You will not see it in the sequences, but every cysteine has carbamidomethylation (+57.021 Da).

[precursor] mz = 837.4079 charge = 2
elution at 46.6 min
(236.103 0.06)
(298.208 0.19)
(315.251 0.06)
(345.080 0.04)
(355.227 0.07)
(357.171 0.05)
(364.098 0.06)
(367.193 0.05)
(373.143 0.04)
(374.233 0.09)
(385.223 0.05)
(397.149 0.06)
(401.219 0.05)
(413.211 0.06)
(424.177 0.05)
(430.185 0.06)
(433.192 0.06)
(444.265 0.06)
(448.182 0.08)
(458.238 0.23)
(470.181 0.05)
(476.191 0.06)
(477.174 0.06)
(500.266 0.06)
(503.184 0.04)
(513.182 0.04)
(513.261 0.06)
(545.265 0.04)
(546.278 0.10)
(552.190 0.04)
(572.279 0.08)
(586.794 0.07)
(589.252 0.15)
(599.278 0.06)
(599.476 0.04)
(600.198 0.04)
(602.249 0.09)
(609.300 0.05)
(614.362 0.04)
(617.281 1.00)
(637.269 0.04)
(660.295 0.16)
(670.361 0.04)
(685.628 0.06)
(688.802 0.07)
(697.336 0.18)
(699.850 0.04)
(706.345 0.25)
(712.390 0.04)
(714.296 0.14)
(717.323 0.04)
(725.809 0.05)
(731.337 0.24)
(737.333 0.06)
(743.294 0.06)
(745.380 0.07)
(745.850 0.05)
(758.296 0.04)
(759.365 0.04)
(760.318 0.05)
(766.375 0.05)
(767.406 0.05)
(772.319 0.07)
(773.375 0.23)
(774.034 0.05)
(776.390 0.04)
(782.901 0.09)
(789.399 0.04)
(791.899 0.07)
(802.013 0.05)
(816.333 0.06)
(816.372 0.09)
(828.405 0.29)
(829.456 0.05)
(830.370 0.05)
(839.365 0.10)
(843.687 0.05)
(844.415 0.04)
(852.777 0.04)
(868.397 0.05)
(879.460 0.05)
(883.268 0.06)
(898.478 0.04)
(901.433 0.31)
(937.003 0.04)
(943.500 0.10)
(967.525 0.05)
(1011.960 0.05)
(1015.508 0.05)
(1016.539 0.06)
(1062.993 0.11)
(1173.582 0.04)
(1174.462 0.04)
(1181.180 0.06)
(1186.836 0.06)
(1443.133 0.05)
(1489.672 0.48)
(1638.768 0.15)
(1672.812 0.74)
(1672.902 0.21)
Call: AILCSDLGLNPSNDGK (99%)
PTMs: only the fixed ones; Formula: C69H116N20O26S; Share of listed intensity explained: 38%; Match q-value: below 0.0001; Neutral mass: 1672.801 Da; Stretches of unproven order: A1-I2, P11-S12, N13-K16
Peak labels:
b3	298.208
y4	433.192
b4	458.238
b5	545.265
y6-H2O	599.278
y6	617.281
b6	660.295
y13²⁺	688.802
y7-NH3	714.296
y7	731.337
a7	745.380
b7	773.375
parent-H2O²⁺	828.405
y8	844.415
y9	901.433
b9	943.500
y14	1489.672

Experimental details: Peptides were produced with trypsin as the protease.